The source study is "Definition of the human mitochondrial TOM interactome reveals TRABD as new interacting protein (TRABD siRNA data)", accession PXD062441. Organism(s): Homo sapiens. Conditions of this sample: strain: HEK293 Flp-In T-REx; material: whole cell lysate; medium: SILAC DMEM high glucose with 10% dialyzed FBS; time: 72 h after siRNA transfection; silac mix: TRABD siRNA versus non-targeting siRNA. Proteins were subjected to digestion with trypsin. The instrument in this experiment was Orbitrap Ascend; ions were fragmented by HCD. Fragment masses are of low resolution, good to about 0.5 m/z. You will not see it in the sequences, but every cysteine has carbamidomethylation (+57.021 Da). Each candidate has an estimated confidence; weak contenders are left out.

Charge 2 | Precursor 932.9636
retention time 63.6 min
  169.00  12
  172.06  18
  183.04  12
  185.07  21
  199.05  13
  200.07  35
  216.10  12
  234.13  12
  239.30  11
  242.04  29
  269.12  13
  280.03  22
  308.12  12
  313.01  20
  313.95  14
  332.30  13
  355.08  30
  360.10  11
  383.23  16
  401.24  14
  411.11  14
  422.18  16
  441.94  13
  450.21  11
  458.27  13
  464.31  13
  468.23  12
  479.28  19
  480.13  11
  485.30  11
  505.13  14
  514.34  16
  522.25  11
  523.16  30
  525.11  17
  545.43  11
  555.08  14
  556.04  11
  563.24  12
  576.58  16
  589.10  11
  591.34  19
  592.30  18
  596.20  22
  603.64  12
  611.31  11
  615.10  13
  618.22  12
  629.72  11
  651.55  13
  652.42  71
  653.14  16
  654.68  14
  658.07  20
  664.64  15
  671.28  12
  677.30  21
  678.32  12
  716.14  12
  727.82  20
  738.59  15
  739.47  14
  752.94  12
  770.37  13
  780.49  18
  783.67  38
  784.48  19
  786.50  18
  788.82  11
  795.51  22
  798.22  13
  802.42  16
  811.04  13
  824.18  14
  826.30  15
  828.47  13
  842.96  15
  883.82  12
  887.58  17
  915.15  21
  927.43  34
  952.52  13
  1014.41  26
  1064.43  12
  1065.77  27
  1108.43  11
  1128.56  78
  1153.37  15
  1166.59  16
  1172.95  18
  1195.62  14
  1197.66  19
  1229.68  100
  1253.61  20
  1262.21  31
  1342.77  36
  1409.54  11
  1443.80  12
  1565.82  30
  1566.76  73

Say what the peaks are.
185.07 = y1; 242.04 = y2; 355.08 = y3; 468.23 = y4; 652.42 = y6; 780.49 = y7; 927.43 = y8; 464.31 = y8 2+; 1014.41 = y9; 1128.56 = y10; 1229.68 = y11; 1342.77 = y12; 1443.80 = y13; 308.12 = b2; 422.18 = b3; 523.16 = b4; 450.21 = y4-H2O; 505.13 = b4-H2O; 618.22 = b5-H2O; 280.03 = a2

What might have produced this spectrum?
CFNTLTNSFQPSLLGR[Label:13C(6)15N(4)] (0.99)

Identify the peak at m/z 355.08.
Assignment for m/z 355.08: y3, i.e. the last 3 residues (LGR), charge 1+.

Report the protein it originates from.
Double-stranded RNA-specific adenosine deaminase (ADAR, P55265), residues 851 to 866.